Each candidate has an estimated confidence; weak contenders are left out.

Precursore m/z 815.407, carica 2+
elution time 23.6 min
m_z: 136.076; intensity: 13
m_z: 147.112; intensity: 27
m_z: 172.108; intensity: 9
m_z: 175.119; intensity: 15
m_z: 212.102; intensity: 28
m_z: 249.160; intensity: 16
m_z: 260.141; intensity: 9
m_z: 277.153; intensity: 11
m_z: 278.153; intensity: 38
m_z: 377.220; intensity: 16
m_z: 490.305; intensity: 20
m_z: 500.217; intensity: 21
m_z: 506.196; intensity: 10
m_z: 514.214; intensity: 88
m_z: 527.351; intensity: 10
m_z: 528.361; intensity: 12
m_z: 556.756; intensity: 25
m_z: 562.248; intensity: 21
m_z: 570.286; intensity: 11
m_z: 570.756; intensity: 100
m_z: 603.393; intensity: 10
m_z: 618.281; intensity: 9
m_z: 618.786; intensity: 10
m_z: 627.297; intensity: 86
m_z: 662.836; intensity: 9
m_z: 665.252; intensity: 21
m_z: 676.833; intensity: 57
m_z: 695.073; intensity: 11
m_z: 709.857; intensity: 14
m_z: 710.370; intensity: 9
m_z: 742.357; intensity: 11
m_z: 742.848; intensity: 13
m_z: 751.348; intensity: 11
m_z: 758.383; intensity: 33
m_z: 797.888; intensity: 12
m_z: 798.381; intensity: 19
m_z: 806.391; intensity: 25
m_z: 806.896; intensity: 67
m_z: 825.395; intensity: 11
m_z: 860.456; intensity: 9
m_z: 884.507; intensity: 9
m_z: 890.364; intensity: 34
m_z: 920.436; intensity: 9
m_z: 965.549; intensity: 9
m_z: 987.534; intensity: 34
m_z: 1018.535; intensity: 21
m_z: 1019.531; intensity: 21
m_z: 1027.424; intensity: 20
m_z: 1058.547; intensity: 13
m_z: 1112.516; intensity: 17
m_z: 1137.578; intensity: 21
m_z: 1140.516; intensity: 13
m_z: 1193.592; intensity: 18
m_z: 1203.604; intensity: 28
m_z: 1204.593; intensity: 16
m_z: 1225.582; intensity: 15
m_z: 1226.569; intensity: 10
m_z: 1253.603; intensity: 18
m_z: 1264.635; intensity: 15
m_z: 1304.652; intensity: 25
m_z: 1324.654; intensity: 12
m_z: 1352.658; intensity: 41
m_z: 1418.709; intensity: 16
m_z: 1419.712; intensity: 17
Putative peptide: NPNTSEPQHLLVMK with a sodium ion in place of a proton (+21.982 Da); the site is not settled (probable)
Protein's organism: Homo sapiens
Observed mass: 1628.799 Da
Peak annotations:
147.112: y1
278.153: y2
377.220: y3
490.305: y4
603.393: y5
965.549: y8
1203.604: y10
1304.652: y11
1418.709: y12
709.857: y12++
758.383: y13++
212.102: b2
665.252: b6
890.364: b8
1027.424: b9
514.214: b9++
1140.516: b10
570.756: b10++
1253.603: b11
627.297: b11++
1352.658: b12
676.833: b12++
742.357: b13++
260.141: y2-H2O
562.248: b10-NH3++
618.281: b11-H2O++
618.786: b11-NH3++
1112.516: a10
1324.654: a12
806.391: p-H2O++
806.896: p-NH3++
1419.712: y12 iso1

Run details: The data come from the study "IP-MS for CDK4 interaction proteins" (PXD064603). The material is from Homo sapiens. Enzyme used for proteolysis: trypsin. The mass spectrometer used was Orbitrap Fusion Lumos, with HCD as the fragmentation method.